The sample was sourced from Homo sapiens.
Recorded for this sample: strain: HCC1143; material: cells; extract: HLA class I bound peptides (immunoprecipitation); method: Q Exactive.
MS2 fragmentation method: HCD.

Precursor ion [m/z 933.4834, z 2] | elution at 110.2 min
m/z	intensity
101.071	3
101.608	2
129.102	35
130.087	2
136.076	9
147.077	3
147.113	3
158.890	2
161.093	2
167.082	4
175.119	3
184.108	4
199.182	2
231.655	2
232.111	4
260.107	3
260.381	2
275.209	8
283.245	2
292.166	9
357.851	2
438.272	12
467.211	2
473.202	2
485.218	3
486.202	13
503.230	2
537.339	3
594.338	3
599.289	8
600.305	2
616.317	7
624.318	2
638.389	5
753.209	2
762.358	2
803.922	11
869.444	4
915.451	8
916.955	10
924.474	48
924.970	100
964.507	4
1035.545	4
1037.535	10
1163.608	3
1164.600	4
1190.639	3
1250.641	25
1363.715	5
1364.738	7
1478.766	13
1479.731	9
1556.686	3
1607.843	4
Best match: QMKDISQAYYTVYKK - 0.90
Calculated monoisotopic mass: 1864.9393 Da
Share of listed intensity explained: 77%
Backbone bonds with an ion: 13 of 14
From protein: Annexin A3 (ANXA3, P12429)
Location: 124-138
Species: Homo sapiens
Precursor neutral mass: 1864.952 Da
Explained peaks:
924.970  parent-NH3++
924.474  parent-H2O++
129.102  y1-H2O
1250.641  y10
1478.766  y12
486.202  b4-NH3
438.272  y3
803.922  y13++
136.076  immonium Y
292.166  YK internal
599.289  b5-NH3
275.209  y2
616.317  b5
638.389  y5
1363.715  y11
1035.545  y8
964.507  y7
232.111  a2
869.444  y14++
147.113  y1
260.107  b2
485.218  b4-H2O
1163.608  y9
537.339  y4
101.071  a1
503.230  b4
130.087  y1-NH3